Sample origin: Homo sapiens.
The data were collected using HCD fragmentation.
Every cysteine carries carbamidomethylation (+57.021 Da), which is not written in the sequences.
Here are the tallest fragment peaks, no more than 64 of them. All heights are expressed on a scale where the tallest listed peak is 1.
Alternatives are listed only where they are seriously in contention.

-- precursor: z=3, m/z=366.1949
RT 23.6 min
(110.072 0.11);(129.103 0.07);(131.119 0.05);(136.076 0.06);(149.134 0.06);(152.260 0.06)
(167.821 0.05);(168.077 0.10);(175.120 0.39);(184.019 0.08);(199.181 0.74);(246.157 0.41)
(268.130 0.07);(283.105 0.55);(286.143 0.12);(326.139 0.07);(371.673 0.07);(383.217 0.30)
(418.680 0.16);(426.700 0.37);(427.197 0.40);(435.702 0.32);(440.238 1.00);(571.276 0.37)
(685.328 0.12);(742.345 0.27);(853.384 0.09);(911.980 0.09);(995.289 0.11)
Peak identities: 110.072 is imm. H; 175.120 is y1; 199.181 is a2; 246.157 is y2; 286.143 is y5 2+; 371.673 is y7 2+; 383.217 is y3; 427.197 is y8-NH3 2+; 435.702 is y8 2+; 440.238 is y4; 571.276 is y5; 685.328 is y6; 742.345 is y7; 853.384 is y8-NH3
Top candidate: LLQGNMGHAR
Probability correct: 0.99
Calculated monoisotopic mass: 1095.5607 Da | Mass error: +1.9 ppm | Matched intensity: 71% | Bonds covered: 8 of 9 | Protein: Homeobox protein SIX1 (SIX1, Q15475) | Location: 233-242 | Residues whose order the peaks leave open: none